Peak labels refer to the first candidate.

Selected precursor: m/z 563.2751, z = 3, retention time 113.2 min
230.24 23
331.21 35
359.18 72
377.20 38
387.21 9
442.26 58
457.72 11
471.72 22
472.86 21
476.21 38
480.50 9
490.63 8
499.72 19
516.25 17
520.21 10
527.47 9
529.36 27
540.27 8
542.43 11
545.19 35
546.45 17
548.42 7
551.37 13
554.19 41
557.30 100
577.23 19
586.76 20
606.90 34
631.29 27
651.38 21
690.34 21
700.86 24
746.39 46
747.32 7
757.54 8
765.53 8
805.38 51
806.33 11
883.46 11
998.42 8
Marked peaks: [(387.21, "y3"), (442.26, "y7^2+"), (471.72, "b6^2+"), (476.21, "b2"), (499.72, "y8^2+"), (516.25, "y4"), (520.21, "b7-H2O^2+"), (529.36, "b7^2+"), (557.30, "precursor-H2O^3+"), (577.23, "b3"), (586.76, "b8^2+"), (606.90, "y10^2+"), (631.29, "y5"), (651.38, "b9^2+"), (690.34, "b4"), (700.86, "b10^2+"), (746.39, "y6"), (747.32, "y6 isotope"), (757.54, "b11^2+"), (805.38, "b5"), (806.33, "b5 isotope"), (883.46, "y7"), (998.42, "y8")]
Call: (+229.16)-MDTIDHDDEVIR
Reliability: very high
Other possibilities: none found
PTMs: a TMT 6/10/11-plex tag on the N-terminus
Monoisotopic mass: 1686.8086 Da
Precursor mass error: -3.0 ppm
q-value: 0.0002
Precursor neutral mass: 1686.803 Da

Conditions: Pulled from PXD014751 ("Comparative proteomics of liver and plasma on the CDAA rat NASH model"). Organism of origin: Rattus norvegicus. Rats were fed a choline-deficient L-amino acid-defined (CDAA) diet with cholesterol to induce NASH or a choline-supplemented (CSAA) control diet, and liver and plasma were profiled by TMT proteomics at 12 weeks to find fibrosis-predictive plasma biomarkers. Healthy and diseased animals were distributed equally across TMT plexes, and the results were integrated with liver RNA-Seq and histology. Liver homogenised, or plasma depleted of six abundant proteins; SDS denaturation, TCEP/iodoacetamide, acetone precipitation, trypsin/LysC digest, TMT labelling, high-pH reversed-phase fractionation into 8 fractions; nanoLC C18 75 cm, Orbitrap Fusion Lumos SPS-MS3. Recorded for this sample: strain: Han Wistar (RjHan:WI); time: 12 weeks on diet; diet: CDAA and CSAA animals mixed in one TMT plex. Proteolytic enzyme: trypsin. The instrument in this experiment was Orbitrap Fusion Lumos; ions were fragmented by CID. MS2 resolution: low (0.5 m/z tolerance).